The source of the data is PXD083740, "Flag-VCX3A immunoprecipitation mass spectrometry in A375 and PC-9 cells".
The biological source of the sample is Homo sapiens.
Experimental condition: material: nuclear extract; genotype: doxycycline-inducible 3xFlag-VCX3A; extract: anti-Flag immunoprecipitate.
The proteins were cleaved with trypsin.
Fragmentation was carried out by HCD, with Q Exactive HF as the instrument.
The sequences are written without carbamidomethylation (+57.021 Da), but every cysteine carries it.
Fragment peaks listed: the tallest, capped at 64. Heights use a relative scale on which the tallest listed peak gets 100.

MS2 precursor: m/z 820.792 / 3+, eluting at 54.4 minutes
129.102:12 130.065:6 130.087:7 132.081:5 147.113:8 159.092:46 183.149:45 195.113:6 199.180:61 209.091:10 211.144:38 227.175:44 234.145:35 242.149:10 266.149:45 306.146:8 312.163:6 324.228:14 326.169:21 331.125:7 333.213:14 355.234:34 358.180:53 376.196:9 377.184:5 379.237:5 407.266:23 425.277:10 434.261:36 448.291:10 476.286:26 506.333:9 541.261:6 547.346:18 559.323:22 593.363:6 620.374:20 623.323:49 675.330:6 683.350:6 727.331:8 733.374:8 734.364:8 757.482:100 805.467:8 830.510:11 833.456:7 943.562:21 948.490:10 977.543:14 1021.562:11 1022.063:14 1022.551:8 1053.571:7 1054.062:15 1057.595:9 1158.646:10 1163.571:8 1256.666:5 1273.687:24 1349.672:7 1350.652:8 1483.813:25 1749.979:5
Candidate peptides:
  LLQPPAPIM(+15.99)PLDTNWPLLTVSK 99%
Monoisotopic mass: 2459.3498 Da | Matched intensity: 80% | Bonds covered: 15 of 21 | From protein: Coatomer subunit alpha (COPA, P53621) | Organism: Homo sapiens | Observed mass: 2459.354 Da
Explained peaks:
129.102 12 y_1-H2O+
130.065 6 ?
130.087 7 y_1-NH3+
132.081 5 ?
147.113 8 y_1+
159.092 46 Imm-W
183.149 45 int PI-CO
195.113 6 int PP
199.180 61 a_2+
209.091 10 ?
211.144 38 int PI
227.175 44 b_2+
234.145 35 y_2+
242.149 10 int LQ
266.149 45 int PPA
306.146 8 ?
312.163 6 ?
324.228 14 int PLL
326.169 21 int PLD
331.125 7 int DTN
333.213 14 y_3+
355.234 34 b_3+
358.180 53 int PIM(+15.99)
376.196 9 ?
377.184 5 ?
379.237 5 y_7++
407.266 23 ?
425.277 10 int PLLT
434.261 36 y_4+
448.291 10 ?
476.286 26 int PPAPI
506.333 9 ?
541.261 6 int PLDTN
547.346 18 y_5+
559.323 22 ?
593.363 6 ?
620.374 20 b_6+
623.323 49 int PPAPIM(+15.99)
675.330 6 ?
683.350 6 ?
727.331 8 ?
733.374 8 ?
734.364 8 ?
757.482 100 y_7+
805.467 8 ?
830.510 11 b_8+
833.456 7 ?
943.562 21 y_8+
948.490 10 ?
977.543 14 b_9+
1021.562 11 y_19-CH4SO++
1022.063 14 y_19-CH4SO++ 13C
1022.551 8 ?
1053.571 7 y_19++
1054.062 15 ?
1057.595 9 y_9+
1158.646 10 y_10+
1163.571 8 ?
1256.666 5 y_11-NH3+
1273.687 24 y_11+
1349.672 7 ?
1350.652 8 ?
1483.813 25 y_13+
1749.979 5 ?